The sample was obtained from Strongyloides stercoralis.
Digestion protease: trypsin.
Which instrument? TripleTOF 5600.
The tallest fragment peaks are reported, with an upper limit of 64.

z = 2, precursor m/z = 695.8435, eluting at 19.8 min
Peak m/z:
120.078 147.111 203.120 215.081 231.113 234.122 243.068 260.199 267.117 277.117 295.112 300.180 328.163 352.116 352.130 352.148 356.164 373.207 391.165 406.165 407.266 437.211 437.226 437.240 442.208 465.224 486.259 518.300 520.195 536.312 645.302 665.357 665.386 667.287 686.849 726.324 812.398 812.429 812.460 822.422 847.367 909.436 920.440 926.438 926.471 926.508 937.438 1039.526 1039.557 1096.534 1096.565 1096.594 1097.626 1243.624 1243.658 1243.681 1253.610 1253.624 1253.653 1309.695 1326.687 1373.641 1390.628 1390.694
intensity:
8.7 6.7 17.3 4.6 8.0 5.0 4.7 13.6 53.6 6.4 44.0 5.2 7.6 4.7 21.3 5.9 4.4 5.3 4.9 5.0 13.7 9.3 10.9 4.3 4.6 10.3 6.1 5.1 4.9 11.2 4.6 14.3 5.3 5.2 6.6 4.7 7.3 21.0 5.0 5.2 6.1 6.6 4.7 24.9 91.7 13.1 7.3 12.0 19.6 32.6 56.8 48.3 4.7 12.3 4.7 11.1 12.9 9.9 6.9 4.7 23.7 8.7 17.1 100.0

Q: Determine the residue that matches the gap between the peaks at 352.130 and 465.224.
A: It works out to 113.094, which fits leucine or isoleucine (L/I) (residue mass 113.084).

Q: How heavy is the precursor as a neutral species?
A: From (m/z − 1.00728) × 2 we get 1389.672 Da.

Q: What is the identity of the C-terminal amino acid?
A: Lysine [K].

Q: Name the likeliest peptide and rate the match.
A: M[+15.9949]FGINFEEFLK
Reliability: 99%

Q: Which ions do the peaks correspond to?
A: 120.078 = imm. F, 147.111 = y1, 231.113 = b2-64, 260.199 = y2, 267.117 = a2, 277.117 = int(FE), 295.112 = b2, 352.130 = b3, 391.165 = int(NFE), 406.165 = int(FEE), 407.266 = y3, 437.226 = a4, 465.224 = b4, 518.300 = y4-18, 536.312 = y4, 665.357 = y5, 726.324 = b6, 812.429 = y6, 909.436 = y7-17, 926.471 = y7, 1039.557 = y8, 1096.565 = y9, 1243.624 = y10